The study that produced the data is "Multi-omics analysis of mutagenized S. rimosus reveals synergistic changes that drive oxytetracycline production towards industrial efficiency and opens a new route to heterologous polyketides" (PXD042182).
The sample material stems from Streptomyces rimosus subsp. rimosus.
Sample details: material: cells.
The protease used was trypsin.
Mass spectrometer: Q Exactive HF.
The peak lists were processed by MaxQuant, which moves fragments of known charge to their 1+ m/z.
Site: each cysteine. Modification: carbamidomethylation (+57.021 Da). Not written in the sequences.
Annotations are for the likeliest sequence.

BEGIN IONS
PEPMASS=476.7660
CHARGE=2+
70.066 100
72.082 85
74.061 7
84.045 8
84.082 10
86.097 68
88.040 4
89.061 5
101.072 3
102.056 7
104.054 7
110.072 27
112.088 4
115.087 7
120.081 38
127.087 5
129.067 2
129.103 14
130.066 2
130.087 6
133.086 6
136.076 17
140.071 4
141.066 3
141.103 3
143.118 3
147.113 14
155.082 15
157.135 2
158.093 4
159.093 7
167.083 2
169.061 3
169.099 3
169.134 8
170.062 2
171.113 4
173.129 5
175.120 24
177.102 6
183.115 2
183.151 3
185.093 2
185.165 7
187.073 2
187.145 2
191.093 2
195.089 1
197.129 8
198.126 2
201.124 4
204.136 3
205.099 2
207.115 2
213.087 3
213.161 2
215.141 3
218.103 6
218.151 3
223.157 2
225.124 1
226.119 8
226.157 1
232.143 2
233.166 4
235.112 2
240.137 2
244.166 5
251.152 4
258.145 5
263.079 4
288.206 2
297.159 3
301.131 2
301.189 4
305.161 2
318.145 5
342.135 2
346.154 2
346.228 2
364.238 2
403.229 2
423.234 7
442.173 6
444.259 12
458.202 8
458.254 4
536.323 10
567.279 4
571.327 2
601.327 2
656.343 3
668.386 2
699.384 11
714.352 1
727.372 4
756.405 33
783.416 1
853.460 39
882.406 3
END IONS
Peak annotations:
y1 +R 175.120
y3 +TF 423.234
y4 +L 536.323
y5 +Y 699.384
y6 +G 756.405
y7 +P 853.460
b2 +VP 197.129
y1-NH3 158.093
y2-NH3 305.161
a2 169.134
a3 226.157
int. PG-CO 127.087
int. PG 155.082
int. LT-CO 187.145
int. LT 215.141
int. PGY 318.145
immonium P 70.066
immonium V 72.082
immonium T 74.061
immonium L/I 86.097
immonium R-NH3 112.088
immonium F 120.081
immonium Y 136.076
Best candidate: VPGYLTFR (0.99)
Elemental formula: C46H69N11O11
Monoisotopic mass: 951.5178 Da
Error: -0.4 ppm
Share of listed intensity explained: 60%
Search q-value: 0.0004
Protein: PE-PGRS family protein (SRIMR7_37670, A0ABY3ZEU9)
Stretches of unproven order: T6-F7